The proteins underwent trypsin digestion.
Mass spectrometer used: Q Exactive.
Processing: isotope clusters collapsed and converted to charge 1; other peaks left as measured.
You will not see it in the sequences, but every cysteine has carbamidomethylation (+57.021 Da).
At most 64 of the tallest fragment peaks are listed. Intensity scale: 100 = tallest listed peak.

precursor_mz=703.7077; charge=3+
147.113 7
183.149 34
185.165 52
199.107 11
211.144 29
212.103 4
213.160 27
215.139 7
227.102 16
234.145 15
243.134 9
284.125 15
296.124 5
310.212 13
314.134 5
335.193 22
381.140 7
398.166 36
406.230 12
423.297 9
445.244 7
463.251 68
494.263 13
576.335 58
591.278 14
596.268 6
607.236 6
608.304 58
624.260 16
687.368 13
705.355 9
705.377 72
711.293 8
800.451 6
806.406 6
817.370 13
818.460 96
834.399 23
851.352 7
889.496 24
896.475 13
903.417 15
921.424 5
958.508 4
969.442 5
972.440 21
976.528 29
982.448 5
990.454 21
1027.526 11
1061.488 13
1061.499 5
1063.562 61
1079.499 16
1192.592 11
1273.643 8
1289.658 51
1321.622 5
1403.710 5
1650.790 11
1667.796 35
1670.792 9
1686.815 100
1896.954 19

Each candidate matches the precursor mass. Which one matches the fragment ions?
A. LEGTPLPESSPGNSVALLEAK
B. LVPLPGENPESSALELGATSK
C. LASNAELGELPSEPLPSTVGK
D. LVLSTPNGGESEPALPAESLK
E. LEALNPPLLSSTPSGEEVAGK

The answer is B.

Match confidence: 0.99
Labelled peaks:
mz,ion
1686.82,y17
818.46,y8
705.38,y7
463.25,y5
1063.56,y11
576.34,y6
608.30,internal PLPGEN
185.17,a2
1289.66,y13
398.17,internal PGEN
183.15,internal PL-CO
211.14,internal PL
976.53,y10
213.16,b2
889.50,y9
335.19,y3
1896.95,y19
624.26,internal PGENPE
227.10,internal PE
234.15,y2
284.13,internal PGE
687.37,y7-H2O
310.21,b3
494.26,internal PLPGE
406.23,y4
199.11,internal PE-CO
243.13,internal LE
423.30,b4
1273.64,b13-H2O
215.14,internal LE-CO
147.11,y1
445.24,y5-H2O
800.45,y8-H2O
296.12,internal PES-H2O
314.13,internal PES
1403.71,y14
212.10,internal NP